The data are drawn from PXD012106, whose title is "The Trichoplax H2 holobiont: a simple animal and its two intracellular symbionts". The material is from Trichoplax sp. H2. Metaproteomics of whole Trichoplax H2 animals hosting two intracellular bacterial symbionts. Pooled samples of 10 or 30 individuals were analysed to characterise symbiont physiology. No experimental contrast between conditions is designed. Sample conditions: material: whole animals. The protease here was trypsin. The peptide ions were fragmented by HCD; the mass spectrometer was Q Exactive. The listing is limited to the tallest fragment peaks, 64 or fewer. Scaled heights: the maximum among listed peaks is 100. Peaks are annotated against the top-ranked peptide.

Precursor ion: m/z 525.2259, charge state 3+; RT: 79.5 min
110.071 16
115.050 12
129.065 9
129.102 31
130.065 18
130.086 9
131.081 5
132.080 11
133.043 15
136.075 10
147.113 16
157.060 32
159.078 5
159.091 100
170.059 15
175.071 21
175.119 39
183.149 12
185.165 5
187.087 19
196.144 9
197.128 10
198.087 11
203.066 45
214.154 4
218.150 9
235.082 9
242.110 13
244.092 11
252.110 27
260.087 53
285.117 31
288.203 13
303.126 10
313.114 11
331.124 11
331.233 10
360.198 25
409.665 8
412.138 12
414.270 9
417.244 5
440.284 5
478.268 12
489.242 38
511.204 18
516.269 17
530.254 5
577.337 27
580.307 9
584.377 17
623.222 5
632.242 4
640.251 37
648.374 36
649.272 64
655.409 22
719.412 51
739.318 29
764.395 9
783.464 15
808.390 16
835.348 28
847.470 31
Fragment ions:
y1 +R 175.12
y3 +NA 360.20
y4 +E 489.24
y5 +C(+57.02) 649.27
y6 +W 835.35
b2 +NH 252.11
b3 +C(+57.02) 412.14
b4 +V 511.20
b5 +E 640.25
b6 +V 739.32
y5-NH3 632.24
y6-NH3^2 409.67
b2-NH3 235.08
b5-NH3 623.22
imm. H 110.07
imm. C(cam) 133.04
imm. W 159.09
First choice: NHC(+57.02)VEVWC(+57.02)ENAR (99%)
Mods: carbamidomethylation on C3 and carbamidomethylation on C8; Molecular formula: C64H96N22O21S2; Calculated mass: 1572.6562 Da; Error: -0.2 ppm; Share of listed intensity explained: 38%; Cleavages seen: 9 of 11; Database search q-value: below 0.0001; Measured neutral mass: 1572.656 Da; Order taken from the database: N1-H2, N10-A11
Another precursor seems to contribute: SDGAAAVM(+15.99)LAK, 2+, precursor 525.27. Ions: y1 147.11, b2 203.07, y2 218.15, b3 260.09, b4 331.12, y3 331.23, y4 478.27, y5 577.34, y6 648.37, y7 719.41, y9 847.47